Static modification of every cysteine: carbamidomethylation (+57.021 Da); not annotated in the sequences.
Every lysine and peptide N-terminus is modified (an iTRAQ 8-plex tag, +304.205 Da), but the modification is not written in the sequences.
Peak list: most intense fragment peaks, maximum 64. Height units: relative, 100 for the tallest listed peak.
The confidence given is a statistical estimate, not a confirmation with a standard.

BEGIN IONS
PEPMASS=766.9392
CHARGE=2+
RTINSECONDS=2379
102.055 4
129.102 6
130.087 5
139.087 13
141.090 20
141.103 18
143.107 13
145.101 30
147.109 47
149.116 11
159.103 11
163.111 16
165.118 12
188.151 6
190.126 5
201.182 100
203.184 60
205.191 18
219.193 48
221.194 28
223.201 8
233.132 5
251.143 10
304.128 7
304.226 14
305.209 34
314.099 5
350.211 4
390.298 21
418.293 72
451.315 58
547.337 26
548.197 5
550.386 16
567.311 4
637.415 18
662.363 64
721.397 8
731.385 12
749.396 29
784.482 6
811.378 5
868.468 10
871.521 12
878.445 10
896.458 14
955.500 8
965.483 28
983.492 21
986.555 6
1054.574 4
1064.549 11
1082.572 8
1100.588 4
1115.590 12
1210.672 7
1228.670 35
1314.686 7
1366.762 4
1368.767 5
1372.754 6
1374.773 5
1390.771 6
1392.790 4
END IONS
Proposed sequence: IEDSFSVK
Chance of being right: 0.99
Alternatives: none
PTMs: only the fixed ones
Calculated mass: 1531.8707 Da
Mass error: -4.5 ppm
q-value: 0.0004
Observed mass: 1531.864 Da
Stretches of unproven order: none
Explained peaks:
102.055,imm E
305.209,cleaved tag
390.298,a1
418.293,b1
451.315,y1
547.337,b2
550.386,y2
637.415,y3
662.363,b3
721.397,a4
731.385,b4-H2O
749.396,b4
784.482,y4
868.468,a5
871.521,y5
878.445,b5-H2O
896.458,b5
955.500,a6
965.483,b6-H2O
983.492,b6
986.555,y6
1054.574,a7
1064.549,b7-H2O
1082.572,b7
1115.590,y7

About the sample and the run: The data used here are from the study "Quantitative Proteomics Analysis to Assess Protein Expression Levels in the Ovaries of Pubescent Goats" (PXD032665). The sample derives from Capra hircus. The sample: strain: Anhui white goat; material: ovary; itraq mix: prepubertal and pubertal ovaries. Digestion was done with trypsin. Run on Q Exactive HF.